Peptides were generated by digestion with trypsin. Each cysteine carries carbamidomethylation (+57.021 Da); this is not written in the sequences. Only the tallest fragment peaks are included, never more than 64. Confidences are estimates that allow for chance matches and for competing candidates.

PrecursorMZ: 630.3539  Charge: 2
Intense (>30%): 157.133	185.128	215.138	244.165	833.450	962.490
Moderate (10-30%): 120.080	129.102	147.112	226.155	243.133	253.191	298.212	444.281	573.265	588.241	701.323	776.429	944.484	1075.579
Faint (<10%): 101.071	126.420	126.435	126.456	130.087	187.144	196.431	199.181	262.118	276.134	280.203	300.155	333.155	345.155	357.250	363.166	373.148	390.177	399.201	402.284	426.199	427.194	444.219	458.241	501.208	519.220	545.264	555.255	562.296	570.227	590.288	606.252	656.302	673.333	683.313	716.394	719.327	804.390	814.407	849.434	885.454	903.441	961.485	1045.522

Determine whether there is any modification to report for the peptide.
No reportable modification.

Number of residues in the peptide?
A total of 12 residues.

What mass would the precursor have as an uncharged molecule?
Multiplying (m/z − 1.00728) by 2 gives a neutral mass of 1258.693 Da.

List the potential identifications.
ALIEGGFQSIPK
Chance of being right: 99%

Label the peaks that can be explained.
101.071: imm Q | 120.080: imm F | 129.102: y1-H2O+ | 130.087: y1-NH3+ | 147.112: y1+ | 157.133: a2+ | 185.128: b2+ | 215.138: internal IE-CO | 226.155: y2-H2O+ | 243.133: internal IE | 244.165: y2+ | 262.118: internal GGF | 276.134: internal FQ | 280.203: b3-H2O+ | 298.212: b3+ | 300.155: internal IEG | 333.155: internal GFQ | 345.155: internal FQS-H2O | 357.250: y3+ | 363.166: internal FQS | 390.177: internal GGFQ | 444.281: y4+ | 776.429: y7+ | 833.450: y8+ | 944.484: y9-H2O+ | 962.490: y9+ | 1075.579: y10+

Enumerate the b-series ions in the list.
b2 and b3.

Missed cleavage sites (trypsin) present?
It has none.

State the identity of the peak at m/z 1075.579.
The identity of the m/z 1075.579 peak is y10+: the last 10 residues (IEGGFQSIPK), charge 1+.

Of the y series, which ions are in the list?
y1, y2, y3, y4, y7, y8, y9 and y10.